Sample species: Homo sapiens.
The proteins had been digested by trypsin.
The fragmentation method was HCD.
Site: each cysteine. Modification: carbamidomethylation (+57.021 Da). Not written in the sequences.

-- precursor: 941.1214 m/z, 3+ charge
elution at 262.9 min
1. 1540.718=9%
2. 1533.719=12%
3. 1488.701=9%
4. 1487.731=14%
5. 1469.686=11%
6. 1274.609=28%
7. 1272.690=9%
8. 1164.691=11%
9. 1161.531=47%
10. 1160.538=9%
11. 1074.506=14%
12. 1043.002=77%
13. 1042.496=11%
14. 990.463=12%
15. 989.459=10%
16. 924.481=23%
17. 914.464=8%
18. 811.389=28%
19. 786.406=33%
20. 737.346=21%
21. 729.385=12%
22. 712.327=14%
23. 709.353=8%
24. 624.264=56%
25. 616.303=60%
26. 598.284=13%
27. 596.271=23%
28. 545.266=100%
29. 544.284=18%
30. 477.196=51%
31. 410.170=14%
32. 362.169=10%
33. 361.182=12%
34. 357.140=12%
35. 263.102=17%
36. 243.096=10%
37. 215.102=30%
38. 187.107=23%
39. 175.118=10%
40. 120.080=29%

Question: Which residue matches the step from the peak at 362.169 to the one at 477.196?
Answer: A gap of 115.027 fits aspartate (D), residue mass 115.027.

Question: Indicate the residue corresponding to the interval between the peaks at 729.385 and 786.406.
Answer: Difference 57.021, in line with glycine (G) (residue mass 57.021).

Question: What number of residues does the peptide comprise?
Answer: 26 residues in total.

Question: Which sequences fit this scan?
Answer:
* DVFDFIPGSDQLNVISCQGLAPSQ[Deamidated]GR | 0.99

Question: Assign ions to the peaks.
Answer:
175.118 → y1
361.182 → y3
545.266 → y5
616.303 → y6
729.385 → y7
786.406 → y8
914.464 → y9
1074.506 → y10
1161.531 → y11
1274.609 → y12
1487.731 → y14
1043.002 → y20^2+
215.102 → b2
362.169 → b3
477.196 → b4
624.264 → b5
737.346 → b6
187.107 → a2
596.271 → a5
709.353 → a6
263.102 → internal-FD
357.140 → internal-PGSD
410.170 → internal-FDF
598.284 → internal-PGSDQL
120.080 → imm(F)

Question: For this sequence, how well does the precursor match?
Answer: Taking 941.1202 as the calculated m/z, the error equals +1.2 ppm.